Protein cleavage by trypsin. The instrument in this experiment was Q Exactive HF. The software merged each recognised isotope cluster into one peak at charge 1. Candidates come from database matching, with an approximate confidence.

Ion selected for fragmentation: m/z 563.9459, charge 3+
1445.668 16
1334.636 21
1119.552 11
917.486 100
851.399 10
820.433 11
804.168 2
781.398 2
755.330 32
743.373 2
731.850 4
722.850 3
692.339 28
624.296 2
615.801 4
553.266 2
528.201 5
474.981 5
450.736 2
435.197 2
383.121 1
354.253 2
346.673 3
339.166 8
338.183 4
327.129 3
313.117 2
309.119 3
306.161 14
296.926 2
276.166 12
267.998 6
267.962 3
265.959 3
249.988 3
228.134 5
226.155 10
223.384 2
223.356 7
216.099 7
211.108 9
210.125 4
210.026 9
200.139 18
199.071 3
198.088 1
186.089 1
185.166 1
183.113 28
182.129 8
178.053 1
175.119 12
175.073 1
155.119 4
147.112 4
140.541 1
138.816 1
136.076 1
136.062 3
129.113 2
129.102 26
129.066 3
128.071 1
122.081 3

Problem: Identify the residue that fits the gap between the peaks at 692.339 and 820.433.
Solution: Measured gap 128.094 versus residue mass 128.095: a match to lysine (K).

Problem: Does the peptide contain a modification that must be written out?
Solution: The answer is no.

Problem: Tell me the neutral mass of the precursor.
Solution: Taking the proton mass 1.00728 off the m/z and then multiplying by 3 gives 1688.816 Da.

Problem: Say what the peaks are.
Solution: 175.119 [y1 +R]; 306.161 [y2 +M]; 435.197 [y3 +E]; 692.339 [y5 +KE]; 346.673 [y5++]; 820.433 [y6 +K]; 917.486 [y7 +P]; 1119.552 [y9 +SD]; 1334.636 [y11 +SQ]; 731.850 [y12++ +Q]; 228.134 [b2 +QV]; 450.736 [y7-NH3++]; 1445.668 [y12-NH3]; 722.850 [y12-H2O++]; 210.125 [b2-H2O]; 211.108 [b2-NH3]; 338.183 [b3-H2O]; 339.166 [b3-NH3]; 553.266 [b5-H2O]; 755.330 [b7-H2O]; 200.139 [a2]; 198.088 [int. QS-H2O]; 216.099 [int. QS]; 226.155 [int. PK]; 743.373 [int. PKKEEM]; 129.113 [imm R]

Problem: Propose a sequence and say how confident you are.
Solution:
#1 QVQSQSDPKKEEMR 99%

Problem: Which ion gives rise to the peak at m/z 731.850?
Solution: Peak m/z 731.850 -> y12++: the last 12 residues (QSQSDPKKEEMR), charge 2+.

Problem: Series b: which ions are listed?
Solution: b2.

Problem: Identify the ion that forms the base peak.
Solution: The peak at m/z 917.486 is y7: the last 7 residues (PKKEEMR), charge 1+.